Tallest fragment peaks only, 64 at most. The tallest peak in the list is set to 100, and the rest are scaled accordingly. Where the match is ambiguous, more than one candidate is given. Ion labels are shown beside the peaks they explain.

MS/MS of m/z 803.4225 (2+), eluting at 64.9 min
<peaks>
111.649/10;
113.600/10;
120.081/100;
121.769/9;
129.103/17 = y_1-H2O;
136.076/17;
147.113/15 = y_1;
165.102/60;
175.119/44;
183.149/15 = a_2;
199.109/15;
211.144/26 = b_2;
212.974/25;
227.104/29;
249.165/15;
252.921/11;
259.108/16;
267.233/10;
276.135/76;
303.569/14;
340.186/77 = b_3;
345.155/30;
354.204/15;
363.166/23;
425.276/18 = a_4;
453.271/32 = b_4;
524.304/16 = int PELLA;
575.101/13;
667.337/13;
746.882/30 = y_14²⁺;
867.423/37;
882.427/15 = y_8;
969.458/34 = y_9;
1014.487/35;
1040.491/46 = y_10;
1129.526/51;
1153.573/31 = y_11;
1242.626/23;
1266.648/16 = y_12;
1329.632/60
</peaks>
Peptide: IPELLASGM[Dioxidation]VDSLTK - probable
Modified residues: dioxidation on M9 | Error: -1.7 ppm | Share of listed intensity explained: 34% | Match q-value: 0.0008

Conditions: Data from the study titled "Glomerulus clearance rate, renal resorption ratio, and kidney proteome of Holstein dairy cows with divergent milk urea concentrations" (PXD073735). Species of origin: Bos taurus. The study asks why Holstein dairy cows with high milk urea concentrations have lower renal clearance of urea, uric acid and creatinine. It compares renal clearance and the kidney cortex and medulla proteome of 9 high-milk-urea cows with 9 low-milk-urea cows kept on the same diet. Sample conditions: strain: German Holstein; material: kidney cortex and medulla; medium: total mixed ration, 15% crude protein. The enzyme used for digestion was trypsin. Tandem mass spectra were obtained on Q Exactive HF.